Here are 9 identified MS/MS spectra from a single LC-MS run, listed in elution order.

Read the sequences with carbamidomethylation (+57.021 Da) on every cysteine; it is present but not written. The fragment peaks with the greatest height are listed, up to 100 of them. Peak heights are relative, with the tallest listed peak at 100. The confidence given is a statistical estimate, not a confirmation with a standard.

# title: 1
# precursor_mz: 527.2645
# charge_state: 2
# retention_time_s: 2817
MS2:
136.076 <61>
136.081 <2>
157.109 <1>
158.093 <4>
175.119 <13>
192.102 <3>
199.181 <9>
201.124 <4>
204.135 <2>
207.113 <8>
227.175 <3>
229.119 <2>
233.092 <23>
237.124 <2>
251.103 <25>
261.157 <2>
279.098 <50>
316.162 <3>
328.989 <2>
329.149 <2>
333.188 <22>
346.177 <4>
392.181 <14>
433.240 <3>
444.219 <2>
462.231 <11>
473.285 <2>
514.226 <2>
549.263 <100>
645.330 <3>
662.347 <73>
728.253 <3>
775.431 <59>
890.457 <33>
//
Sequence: YDLLSEGTR (secure)
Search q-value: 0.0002
Source protein: Obscurin (Obscn, A2AAJ9)
Precursor neutral mass: 1052.514 Da
Ion assignments: 136.076 = Y immonium; 157.109 = y(1)-H2O; 158.093 = y(1)-NH3; 175.119 = y(1); 199.181 = LL-CO internal; 201.124 = LS internal; 227.175 = LL internal; 229.119 = DL internal; 251.103 = a(2); 279.098 = b(2); 316.162 = y(3)-NH3; 333.188 = y(3); 392.181 = b(3); 444.219 = y(4)-H2O; 462.231 = y(4); 549.263 = y(5); 662.347 = y(6); 775.431 = y(7); 890.457 = y(8)

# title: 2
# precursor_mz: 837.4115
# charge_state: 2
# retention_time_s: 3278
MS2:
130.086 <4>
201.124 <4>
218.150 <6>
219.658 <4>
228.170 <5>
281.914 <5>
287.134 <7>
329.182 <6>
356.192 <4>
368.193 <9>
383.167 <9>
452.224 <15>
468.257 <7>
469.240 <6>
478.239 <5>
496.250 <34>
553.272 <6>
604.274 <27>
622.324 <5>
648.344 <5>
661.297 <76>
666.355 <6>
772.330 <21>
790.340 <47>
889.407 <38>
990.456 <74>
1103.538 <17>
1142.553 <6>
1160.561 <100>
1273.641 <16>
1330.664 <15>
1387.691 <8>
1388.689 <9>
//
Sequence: GAGTGGLGLTVEGPCEAK (secure)
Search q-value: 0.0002
Precursor neutral mass: 1672.808 Da
Ion assignments: 130.086 = y(1)-NH3; 201.124 = y(2)-NH3; 218.150 = y(2); 287.134 = b(4); 329.182 = y(3)-H2O; 383.167 = b(6)-H2O; 496.250 = b(7)-H2O; 553.272 = b(8)-H2O; 604.274 = y(5); 661.297 = y(6); 666.355 = b(9)-H2O; 772.330 = y(7)-H2O; 790.340 = y(7); 889.407 = y(8); 990.456 = y(9); 1103.538 = y(10); 1142.553 = y(11)-H2O; 1160.561 = y(11); 1273.641 = y(12); 1330.664 = y(13); 1387.691 = y(14); 1388.689 = y(14)+i

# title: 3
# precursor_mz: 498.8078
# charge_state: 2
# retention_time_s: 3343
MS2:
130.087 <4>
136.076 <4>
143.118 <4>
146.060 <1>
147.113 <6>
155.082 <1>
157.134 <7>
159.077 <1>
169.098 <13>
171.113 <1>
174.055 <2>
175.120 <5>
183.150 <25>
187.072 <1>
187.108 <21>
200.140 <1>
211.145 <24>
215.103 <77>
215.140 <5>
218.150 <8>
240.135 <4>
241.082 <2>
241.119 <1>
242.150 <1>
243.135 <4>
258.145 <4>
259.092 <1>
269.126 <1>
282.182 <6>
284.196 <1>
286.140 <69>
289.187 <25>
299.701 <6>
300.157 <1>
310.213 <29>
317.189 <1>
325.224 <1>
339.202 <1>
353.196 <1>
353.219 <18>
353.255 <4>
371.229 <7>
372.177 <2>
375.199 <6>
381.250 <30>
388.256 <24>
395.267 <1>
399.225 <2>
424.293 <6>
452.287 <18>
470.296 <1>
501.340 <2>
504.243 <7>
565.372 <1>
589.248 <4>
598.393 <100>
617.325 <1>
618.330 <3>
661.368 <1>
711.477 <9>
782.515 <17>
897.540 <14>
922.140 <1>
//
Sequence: VDAIPIVAAK (secure)
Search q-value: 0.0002
Source protein: Nebulin (Neb, A0A571BF58)
Precursor neutral mass: 995.601 Da
Ion assignments: 130.087 = y(1)-NH3; 143.118 = VA-CO internal; 147.113 = y(1); 159.077 = DA-CO internal; 171.113 = VA internal; 183.150 = IP-CO internal; 187.072 = DA internal; 187.108 = a(2); 200.140 = y(2)-H2O; 211.145 = IP internal; 215.103 = b(2); 218.150 = y(2); 242.150 = VAA internal; 258.145 = a(3); 282.182 = AIP internal; 284.196 = IVA internal; 286.140 = b(3); 289.187 = y(3); 299.701 = y(6)^2; 300.157 = DAI internal; 310.213 = PIV internal; 371.229 = y(4)-NH3; 381.250 = PIVA internal; 388.256 = y(4); 395.267 = AIPI internal; 399.225 = b(4); 452.287 = PIVAA internal; 501.340 = y(5); 598.393 = y(6); 711.477 = y(7); 782.515 = y(8); 897.540 = y(9)

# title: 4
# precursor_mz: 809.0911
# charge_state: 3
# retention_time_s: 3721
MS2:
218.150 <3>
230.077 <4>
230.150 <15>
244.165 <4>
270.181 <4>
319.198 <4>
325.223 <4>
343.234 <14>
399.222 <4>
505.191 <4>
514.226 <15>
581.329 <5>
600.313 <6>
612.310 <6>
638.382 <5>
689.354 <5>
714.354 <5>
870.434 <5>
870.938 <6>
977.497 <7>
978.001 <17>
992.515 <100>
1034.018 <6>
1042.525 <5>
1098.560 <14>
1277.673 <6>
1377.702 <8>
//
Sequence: TKIETLNFTPVDDRVDYVTAK (probable)
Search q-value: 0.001
Source protein: Nebulin (Neb, A0A571BF58)
Precursor neutral mass: 2424.251 Da
Ion assignments: 218.150 = y(2); 230.150 = b(2); 319.198 = y(3); 325.223 = b(3)-H2O; 343.234 = b(3); 581.329 = y(5); 689.354 = y(12)^2; 870.434 = y(15)^2; 870.938 = y(15)^2+i; 977.497 = y(17)^2; 1098.560 = y(19)^2; 1377.702 = y(12)

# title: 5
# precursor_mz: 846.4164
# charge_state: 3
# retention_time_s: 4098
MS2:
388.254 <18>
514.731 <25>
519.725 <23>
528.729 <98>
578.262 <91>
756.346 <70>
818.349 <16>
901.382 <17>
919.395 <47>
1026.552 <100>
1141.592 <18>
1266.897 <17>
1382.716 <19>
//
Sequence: RADSSDWTHVLQDPVAAGAGDAGLK (probable)
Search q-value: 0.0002
Source protein: Junctional sarcoplasmic reticulum protein 1 (Jsrp1, Q3MI48)
Precursor neutral mass: 2536.227 Da
Ion assignments: 388.254 = y(4); 519.725 = b(9)-H2O^2; 528.729 = b(9)^2; 578.262 = b(10)^2; 756.346 = b(13)^2; 818.349 = b(7); 901.382 = b(8)-H2O; 919.395 = b(8); 1026.552 = y(12); 1141.592 = y(13); 1382.716 = y(15)

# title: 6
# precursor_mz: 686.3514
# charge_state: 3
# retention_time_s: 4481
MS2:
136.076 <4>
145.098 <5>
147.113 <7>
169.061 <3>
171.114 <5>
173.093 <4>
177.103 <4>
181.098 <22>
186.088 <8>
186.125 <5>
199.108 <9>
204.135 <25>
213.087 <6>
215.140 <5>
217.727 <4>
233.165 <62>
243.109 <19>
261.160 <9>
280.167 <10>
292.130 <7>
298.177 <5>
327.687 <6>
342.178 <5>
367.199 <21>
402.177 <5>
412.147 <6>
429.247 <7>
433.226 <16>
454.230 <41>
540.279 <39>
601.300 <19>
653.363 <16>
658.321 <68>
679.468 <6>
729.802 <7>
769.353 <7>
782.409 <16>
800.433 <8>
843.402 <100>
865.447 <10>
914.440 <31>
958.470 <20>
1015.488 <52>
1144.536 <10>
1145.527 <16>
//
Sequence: FLPTVGGQLETAGQGFSYGK (secure)
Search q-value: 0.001
Source protein: Myozenin-1 (Myoz1, Q9JK37)
Precursor neutral mass: 2056.032 Da
Ion assignments: 136.076 = Y immonium; 145.098 = TA-CO internal; 147.113 = y(1); 171.114 = PT-CO internal; 173.093 = TA internal; 181.098 = PT-H2O internal; 186.088 = GQ internal; 186.125 = y(2)-H2O; 199.108 = PT internal; 204.135 = y(2); 233.165 = a(2); 243.109 = GGQ internal; 261.160 = b(2); 280.167 = PTV-H2O internal; 292.130 = GFS internal; 298.177 = PTV internal; 342.178 = VGGQ internal; 367.199 = y(3); 454.230 = y(4); 540.279 = PTVGGQ internal; 601.300 = y(5); 658.321 = y(6); 769.353 = y(7)-NH3; 800.433 = b(8); 843.402 = y(8); 914.440 = y(9); 1015.488 = y(10); 1144.536 = y(11)

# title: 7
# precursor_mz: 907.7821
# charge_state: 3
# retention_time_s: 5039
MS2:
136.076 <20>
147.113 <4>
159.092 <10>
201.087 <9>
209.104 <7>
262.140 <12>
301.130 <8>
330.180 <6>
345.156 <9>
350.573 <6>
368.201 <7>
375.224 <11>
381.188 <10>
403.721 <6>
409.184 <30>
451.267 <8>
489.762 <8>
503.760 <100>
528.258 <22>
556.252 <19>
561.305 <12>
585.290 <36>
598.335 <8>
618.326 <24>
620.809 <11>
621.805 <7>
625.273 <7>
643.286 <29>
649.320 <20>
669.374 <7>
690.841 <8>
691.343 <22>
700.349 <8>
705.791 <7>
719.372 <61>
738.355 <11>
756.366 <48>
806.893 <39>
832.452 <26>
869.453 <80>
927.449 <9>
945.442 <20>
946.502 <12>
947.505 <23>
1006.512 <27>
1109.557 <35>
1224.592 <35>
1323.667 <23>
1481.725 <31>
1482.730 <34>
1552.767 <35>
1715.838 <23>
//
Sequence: AEAHFSLIHYAGTVDYNITGWLDK (secure)
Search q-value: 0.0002
Source protein: Myosin-2 (Myh2, G3UW82)
Precursor neutral mass: 2720.324 Da
Ion assignments: 136.076 = Y immonium; 147.113 = y(1); 159.092 = W immonium; 201.087 = b(2); 209.104 = AH internal; 262.140 = y(2); 301.130 = HY internal; 345.156 = TGW internal; 375.224 = y(3); 381.188 = a(4); 409.184 = b(4); 451.267 = SLIH internal; 503.760 = b(9)^2; 528.258 = a(5); 556.252 = b(5); 561.305 = y(4); 585.290 = b(10)^2; 618.326 = y(5); 620.809 = b(11)^2; 625.273 = b(6)-H2O; 643.286 = b(6); 649.320 = b(12)^2; 690.841 = b(13)-H2O^2; 719.372 = y(6); 738.355 = b(7)-H2O; 756.366 = b(7); 806.893 = b(15)^2; 832.452 = y(7); 869.453 = b(8); 945.442 = b(17)^2; 946.502 = y(8); 1006.512 = b(9); 1109.557 = y(9); 1224.592 = y(10); 1323.667 = y(11); 1481.725 = y(13); 1482.730 = y(13)+i; 1552.767 = y(14); 1715.838 = y(15)

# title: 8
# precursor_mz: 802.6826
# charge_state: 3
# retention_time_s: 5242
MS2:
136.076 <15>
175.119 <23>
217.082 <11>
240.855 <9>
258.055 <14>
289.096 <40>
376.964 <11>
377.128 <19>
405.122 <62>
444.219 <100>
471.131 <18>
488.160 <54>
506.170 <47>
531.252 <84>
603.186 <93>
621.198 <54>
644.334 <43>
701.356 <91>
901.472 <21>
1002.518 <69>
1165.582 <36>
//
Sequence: CNFTDVSECQYTVTGLSPGDR (probable)
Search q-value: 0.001
Source protein: Titin (Ttn, A2ASS6)
Precursor neutral mass: 2405.026 Da
Ion assignments: 136.076 = Y immonium; 175.119 = y(1); 217.082 = TD internal; 258.055 = b(2)-NH3; 289.096 = CQ internal; 405.122 = b(3)-NH3; 444.219 = y(4); 506.170 = b(4)-NH3; 531.252 = y(5); 621.198 = b(5)-NH3; 644.334 = y(6); 701.356 = y(7); 901.472 = y(9); 1002.518 = y(10); 1165.582 = y(11)

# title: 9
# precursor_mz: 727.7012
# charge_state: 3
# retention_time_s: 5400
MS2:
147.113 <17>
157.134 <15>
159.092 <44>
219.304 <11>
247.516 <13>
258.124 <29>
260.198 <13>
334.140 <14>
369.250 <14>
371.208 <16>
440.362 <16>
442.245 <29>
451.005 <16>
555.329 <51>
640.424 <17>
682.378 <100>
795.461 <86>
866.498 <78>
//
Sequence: LAWALIEDNCEALSYTAIK (probable)
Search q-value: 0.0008
Source protein: Titin (Ttn, A2ASS6)
Precursor neutral mass: 2180.082 Da
Ion assignments: 147.113 = y(1); 157.134 = a(2); 159.092 = W immonium; 258.124 = AW internal; 260.198 = y(2); 371.208 = b(3); 442.245 = b(4); 555.329 = b(5); 682.378 = y(6); 795.461 = y(7); 866.498 = y(8)

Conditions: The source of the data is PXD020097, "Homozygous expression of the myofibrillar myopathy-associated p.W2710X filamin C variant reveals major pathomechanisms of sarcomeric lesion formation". Taxon: Mus musculus. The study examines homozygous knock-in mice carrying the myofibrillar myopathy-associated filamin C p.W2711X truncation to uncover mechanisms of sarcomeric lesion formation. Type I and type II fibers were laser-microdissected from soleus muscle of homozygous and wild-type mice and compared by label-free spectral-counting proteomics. Laser microdissection of type I and II soleus fiber sarcoplasm; formic acid lysis, reduction/alkylation, tryptic digestion; ~200 ng peptides on UltiMate 3000 nano LC coupled to Q Exactive, label-free DDA; Mascot search, spectral counting. Recorded for this sample: material: soleus muscle fiber sarcoplasm, laser-microdissected; extract: tryptic digest. The enzyme used for digestion was trypsin. Instrument used: Q Exactive.